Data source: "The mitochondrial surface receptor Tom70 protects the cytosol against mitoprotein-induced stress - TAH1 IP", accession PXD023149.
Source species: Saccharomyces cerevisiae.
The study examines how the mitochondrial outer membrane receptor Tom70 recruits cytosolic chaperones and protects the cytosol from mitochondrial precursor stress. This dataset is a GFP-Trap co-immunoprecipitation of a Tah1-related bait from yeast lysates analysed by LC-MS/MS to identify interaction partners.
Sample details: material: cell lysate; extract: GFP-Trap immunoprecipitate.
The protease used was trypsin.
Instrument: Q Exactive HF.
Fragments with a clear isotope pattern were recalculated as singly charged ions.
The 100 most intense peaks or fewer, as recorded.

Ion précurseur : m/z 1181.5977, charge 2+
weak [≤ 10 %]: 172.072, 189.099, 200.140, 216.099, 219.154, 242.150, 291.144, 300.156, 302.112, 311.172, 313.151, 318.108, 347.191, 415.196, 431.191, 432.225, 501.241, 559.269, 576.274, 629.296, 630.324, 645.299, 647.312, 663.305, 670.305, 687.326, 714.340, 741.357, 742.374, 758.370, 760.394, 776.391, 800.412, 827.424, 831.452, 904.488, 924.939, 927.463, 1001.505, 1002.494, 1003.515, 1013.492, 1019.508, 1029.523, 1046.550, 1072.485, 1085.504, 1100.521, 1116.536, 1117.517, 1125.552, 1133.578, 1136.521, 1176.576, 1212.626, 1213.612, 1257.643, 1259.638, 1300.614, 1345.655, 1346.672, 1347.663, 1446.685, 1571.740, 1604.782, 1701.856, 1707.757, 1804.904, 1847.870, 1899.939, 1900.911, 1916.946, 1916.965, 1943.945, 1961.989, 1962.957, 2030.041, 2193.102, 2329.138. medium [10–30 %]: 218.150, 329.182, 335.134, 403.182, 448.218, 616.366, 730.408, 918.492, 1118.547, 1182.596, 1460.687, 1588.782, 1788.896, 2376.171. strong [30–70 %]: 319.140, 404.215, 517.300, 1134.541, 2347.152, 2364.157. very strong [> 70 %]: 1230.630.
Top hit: unassigned
Neutral mass: 2361.181 Da